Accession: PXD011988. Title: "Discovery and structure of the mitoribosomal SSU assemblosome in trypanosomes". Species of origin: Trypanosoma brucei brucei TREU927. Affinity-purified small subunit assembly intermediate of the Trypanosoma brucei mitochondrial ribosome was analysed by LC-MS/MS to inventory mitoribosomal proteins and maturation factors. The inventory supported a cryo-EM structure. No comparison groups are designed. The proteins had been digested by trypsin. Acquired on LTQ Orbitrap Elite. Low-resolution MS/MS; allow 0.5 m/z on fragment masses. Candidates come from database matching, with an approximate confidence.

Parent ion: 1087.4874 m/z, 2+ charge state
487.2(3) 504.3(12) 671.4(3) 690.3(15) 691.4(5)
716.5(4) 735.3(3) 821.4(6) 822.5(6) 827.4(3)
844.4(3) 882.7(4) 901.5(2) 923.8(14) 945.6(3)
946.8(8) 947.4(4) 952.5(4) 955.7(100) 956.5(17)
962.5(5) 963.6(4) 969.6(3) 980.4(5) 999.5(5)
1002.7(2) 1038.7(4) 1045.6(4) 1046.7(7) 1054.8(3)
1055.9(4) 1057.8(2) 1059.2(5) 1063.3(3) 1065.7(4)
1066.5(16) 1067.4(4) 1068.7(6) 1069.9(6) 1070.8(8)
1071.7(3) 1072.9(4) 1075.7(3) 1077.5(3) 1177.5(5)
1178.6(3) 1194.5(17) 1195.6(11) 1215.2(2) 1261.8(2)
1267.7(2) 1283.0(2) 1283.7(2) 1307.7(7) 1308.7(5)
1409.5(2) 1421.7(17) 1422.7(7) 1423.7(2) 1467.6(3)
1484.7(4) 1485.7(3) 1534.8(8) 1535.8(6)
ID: YTPM[+15.9949]MLNIQNMMWWNGK
Est. probability: 0.50
Alternative assignments: YTPMM[+15.9949]LNIQNMMWWNGK [0.45]
Same sequence; the site is what is uncertain.
Taxon: Trypanosoma brucei
Peak assignments for the leading candidate:
ion	m/z
y4	504.3
y5	690.3
y6	821.4
y8	1066.5
y9	1194.5
y10	1307.7
y11	1421.7
y12	1534.8
y15^2+	955.7
b8	980.4
b12	1484.7
y4-NH3	487.2
y9-NH3	1177.5
b6-H2O	735.3
b8-H2O	962.5
b12-NH3	1467.6
y5 13C	691.4
y8 13C	1067.4
y9-NH3 13C	1178.6
y9 13C	1195.6
y10 13C	1308.7
y11 13C	1422.7
b12 13C	1485.7
y12 13C	1535.8